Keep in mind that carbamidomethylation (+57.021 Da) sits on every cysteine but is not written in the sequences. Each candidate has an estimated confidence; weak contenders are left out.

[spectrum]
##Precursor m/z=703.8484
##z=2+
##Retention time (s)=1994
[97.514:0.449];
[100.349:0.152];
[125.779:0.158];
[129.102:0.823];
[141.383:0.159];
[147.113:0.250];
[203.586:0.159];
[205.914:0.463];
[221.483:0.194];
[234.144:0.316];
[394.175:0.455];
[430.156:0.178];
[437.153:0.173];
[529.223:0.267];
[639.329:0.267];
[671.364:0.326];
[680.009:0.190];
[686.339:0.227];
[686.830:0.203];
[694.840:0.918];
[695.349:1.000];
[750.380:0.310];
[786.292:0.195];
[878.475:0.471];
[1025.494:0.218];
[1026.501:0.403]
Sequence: EADNVKDKLCSK
How sure: confident, 99%
Close rivals: none in contention
Modified residues: only the fixed ones | Chemical formula: C57H99N17O22S | Theoretical neutral mass: 1405.6871 Da | Precursor error: -3.5 ppm | Backbone bonds with an ion: 7 of 11 | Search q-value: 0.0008 | Observed mass: 1405.682 Da | Order not shown by the fragments: A2-N4, D7-L9
Fragment matches: y1-H2O = 129.102, y1 = 147.113, y2 = 234.144, y3 = 394.175, b4 = 430.156, b5 = 529.223, y11(2+) = 639.329, p-H2O(2+) = 694.840, y6 = 750.380, y7 = 878.475

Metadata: Species in the dataset: Homo sapiens and Mus musculus. Digested with trypsin. The data come from Q Exactive.